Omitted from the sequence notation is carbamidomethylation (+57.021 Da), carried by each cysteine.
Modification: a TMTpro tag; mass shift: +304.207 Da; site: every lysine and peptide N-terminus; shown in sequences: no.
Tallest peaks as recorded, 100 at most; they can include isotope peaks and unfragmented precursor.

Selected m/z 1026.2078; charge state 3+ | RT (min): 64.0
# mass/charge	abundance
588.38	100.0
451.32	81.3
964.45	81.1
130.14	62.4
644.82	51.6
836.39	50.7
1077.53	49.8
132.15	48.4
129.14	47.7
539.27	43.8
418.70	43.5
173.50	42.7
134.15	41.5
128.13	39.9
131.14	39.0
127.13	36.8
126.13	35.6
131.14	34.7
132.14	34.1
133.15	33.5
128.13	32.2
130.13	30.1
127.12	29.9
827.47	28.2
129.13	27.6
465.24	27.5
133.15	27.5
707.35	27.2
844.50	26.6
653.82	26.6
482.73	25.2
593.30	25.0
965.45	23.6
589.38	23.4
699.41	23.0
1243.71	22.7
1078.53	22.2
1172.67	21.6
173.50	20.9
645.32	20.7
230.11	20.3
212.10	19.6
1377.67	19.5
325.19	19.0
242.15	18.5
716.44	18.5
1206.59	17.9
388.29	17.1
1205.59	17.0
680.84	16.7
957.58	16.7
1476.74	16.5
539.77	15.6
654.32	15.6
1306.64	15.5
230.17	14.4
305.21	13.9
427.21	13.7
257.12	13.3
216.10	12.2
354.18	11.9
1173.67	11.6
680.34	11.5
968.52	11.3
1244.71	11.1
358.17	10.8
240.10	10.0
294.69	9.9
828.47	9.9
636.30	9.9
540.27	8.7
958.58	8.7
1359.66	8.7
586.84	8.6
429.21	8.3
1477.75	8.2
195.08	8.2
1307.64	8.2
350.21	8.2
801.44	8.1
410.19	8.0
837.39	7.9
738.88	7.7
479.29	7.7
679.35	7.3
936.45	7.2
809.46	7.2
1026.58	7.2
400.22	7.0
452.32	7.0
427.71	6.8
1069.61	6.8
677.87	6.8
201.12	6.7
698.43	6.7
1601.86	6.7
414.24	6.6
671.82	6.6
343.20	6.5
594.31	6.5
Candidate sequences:
- CQNEQLQTAVTQQASQIQQHK - secure, 99%
Modified residues: only the fixed ones
Molecular formula: C116[13C]14H216N36[15N]4O43S
Calculated monoisotopic mass: 3075.6017 Da
Explained intensity: 77%
Backbone bonds with an ion: 17 of 20
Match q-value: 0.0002
Source protein: General vesicular transport factor p115 (Uso1, P41542)
Position in protein: 678-698
Protein's organism: Rattus norvegicus
Neutral mass: 3075.602 Da
Residues whose order the peaks leave open: T11-Q13, S15-Q16
Marked peaks:
- 126.13: reporter ion
- 127.12: reporter ion
- 127.13: reporter ion
- 128.13: reporter ion
- 128.13: reporter ion
- 129.13: reporter ion
- 129.14: reporter ion
- 130.13: reporter ion
- 130.14: reporter ion
- 131.14: reporter ion
- 131.14: reporter ion
- 132.14: reporter ion
- 132.15: reporter ion
- 133.15: reporter ion
- 133.15: reporter ion
- 134.15: reporter ion
- 201.12: int(VT)
- 212.10: int(QT-H2O)
- 216.10: int(SQ)
- 230.11: int(QT)
- 242.15: int(QL)
- 257.12: int(QQ)
- 294.69: y2++
- 305.21: tag ion
- 325.19: int(LQT-H2O)
- 343.20: int(LQT)
- 350.21: y3-NH3++
- 358.17: int(TQQ)
- 400.22: int(QTAV)
- 414.24: y4-NH3++
- 429.21: int(TQQA)
- 451.32: y1
- 452.32: y1 isotope
- 465.24: b1
- 479.29: y5++
- 586.84: y7++
- 588.38: y2
- 589.38: y2 isotope
- 593.30: b2
- 594.31: b2 isotope
- 677.87: y9-NH3++
- 679.35: a3
- 698.43: y3-H2O
- 699.41: y3-NH3
- 707.35: b3
- 716.44: y3
- 827.47: y4-NH3
- 828.47: y4-NH3 isotope
- 836.39: b4
- 837.39: b4 isotope
- 844.50: y4
- 936.45: a5
- 957.58: y5
- 958.58: y5 isotope
- 964.45: b5
- 965.45: b5 isotope
- 1077.53: b6
- 1078.53: b6 isotope
- 1172.67: y7
- 1173.67: y7 isotope
- 1205.59: b7
- 1206.59: b7 isotope
- 1243.71: y8
- 1244.71: y8 isotope
- 1306.64: b8
- 1307.64: b8 isotope
- 1359.66: b9-H2O
- 1377.67: b9
- 1476.74: b10
- 1477.75: b10 isotope

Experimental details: Source organism: Rattus norvegicus. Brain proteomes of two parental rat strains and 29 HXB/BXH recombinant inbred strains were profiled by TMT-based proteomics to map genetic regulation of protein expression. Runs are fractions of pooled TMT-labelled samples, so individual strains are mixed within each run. Peptides were produced with trypsin as the protease. Setup: Orbitrap Fusion, HCD.